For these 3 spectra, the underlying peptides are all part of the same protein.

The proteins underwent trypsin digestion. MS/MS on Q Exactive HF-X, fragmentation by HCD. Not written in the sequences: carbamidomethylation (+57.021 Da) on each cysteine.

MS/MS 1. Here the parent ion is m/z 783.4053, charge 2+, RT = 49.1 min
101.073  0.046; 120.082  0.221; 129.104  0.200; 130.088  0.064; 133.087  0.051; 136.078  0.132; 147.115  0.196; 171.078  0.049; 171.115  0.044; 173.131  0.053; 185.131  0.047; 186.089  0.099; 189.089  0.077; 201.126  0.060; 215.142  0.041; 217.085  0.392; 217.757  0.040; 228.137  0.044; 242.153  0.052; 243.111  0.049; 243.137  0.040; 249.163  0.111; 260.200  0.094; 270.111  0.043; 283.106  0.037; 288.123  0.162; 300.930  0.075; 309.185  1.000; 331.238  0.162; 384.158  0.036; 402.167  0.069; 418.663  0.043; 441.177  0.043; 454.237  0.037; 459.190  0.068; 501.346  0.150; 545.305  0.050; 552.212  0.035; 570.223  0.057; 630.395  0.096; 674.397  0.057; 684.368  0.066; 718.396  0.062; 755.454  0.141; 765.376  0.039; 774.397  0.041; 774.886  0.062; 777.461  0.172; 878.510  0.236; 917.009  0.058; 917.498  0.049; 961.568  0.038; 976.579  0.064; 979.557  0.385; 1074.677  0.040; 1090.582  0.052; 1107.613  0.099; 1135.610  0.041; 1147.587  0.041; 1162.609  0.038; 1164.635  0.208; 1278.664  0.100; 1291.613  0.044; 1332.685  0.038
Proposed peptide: TDANGQTTFEGLALK
P(correct): 0.99
Competing matches: nothing close
Matched peaks:
ion	m/z
Q immonium	101.07
F immonium	120.08
y1-H2O	129.10
y1-NH3	130.09
y1	147.12
internal-GL	171.12
internal-LA	185.13
internal-AN	186.09
a2	189.09
b2	217.09
internal-GLA	242.15
internal-ANG	243.11
y2	260.20
b3-H2O	270.11
b3	288.12
y3	331.24
b4-H2O	384.16
b4	402.17
b5-H2O	441.18
b5	459.19
y5	501.35
y10-H2O++	545.31
b6-NH3	570.22
y6	630.40
precursor-H2O++	774.40
precursor-NH3++	774.89
y7	777.46
y8	878.51
y9	979.56
y10-NH3	1090.58
y10	1107.61
y11	1164.64
y13-NH3	1332.69

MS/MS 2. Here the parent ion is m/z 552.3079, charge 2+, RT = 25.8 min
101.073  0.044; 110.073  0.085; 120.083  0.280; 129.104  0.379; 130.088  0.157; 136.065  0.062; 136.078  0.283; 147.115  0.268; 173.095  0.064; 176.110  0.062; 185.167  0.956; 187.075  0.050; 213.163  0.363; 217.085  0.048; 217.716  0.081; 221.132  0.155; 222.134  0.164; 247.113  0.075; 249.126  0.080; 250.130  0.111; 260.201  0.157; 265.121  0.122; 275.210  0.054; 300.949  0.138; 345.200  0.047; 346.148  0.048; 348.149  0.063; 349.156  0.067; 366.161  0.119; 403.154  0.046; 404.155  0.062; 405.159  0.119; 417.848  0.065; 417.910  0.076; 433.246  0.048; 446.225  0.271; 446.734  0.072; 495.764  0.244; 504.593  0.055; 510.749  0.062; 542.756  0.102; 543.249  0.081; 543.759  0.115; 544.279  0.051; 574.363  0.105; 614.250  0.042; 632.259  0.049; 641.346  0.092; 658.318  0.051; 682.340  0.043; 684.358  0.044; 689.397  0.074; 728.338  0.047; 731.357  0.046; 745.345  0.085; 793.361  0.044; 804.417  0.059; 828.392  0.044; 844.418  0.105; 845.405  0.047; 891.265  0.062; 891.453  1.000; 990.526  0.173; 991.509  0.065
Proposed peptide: IVSDDKGELK
P(correct): 0.99
Competing matches: nothing close
Matched peaks:
ion	m/z
y1-H2O	129.10
y1-NH3	130.09
y1	147.12
a2	185.17
internal-GE	187.08
b2	213.16
y2	260.20
y6++	345.20
y8++	446.23
y9++	495.76
y5	574.36
y6	689.40
y7	804.42
b8	844.42
y8	891.45
y9	990.53

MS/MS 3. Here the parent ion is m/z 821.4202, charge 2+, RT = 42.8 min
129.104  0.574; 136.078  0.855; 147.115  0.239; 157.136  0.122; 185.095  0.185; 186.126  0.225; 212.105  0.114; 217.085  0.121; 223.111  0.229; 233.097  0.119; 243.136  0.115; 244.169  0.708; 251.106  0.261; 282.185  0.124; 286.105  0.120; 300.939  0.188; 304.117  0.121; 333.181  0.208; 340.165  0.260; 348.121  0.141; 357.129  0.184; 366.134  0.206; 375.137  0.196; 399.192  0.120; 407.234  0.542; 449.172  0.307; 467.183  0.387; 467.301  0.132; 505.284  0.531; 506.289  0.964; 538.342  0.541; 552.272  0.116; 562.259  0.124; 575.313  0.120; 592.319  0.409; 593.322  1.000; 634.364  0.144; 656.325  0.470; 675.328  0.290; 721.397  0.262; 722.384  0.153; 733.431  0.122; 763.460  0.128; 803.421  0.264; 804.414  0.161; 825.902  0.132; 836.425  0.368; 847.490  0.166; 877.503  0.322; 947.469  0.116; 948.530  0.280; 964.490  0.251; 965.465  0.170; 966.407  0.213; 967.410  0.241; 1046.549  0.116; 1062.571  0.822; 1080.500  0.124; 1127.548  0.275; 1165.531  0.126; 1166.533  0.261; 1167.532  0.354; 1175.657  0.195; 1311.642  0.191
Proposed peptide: YSDTINTNVQVYPK
P(correct): 0.99
Competing matches: nothing close
Matched peaks:
ion	m/z
y1-H2O	129.10
Y immonium	136.08
y1	147.12
a2	223.11
b2-H2O	233.10
y2	244.17
b2	251.11
internal-SDT-H2O	286.11
internal-SDT	304.12
b3-H2O	348.12
b3	366.13
y3	407.23
b4-H2O	449.17
b4	467.18
b5-H2O	562.26
y5	634.36
y6	733.43
y8	948.53
y9	1062.57
y10	1175.66

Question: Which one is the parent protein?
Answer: Peptidase (CNY62_04240, A0A1D2LLK9, Brochothrix thermosphacta).

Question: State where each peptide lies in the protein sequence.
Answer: TDANGQTTFEGLALK (117-131), YSDTINTNVQVYPK (173-186), IVSDDKGELK (398-407).

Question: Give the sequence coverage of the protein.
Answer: 8% (39 of 495 residues).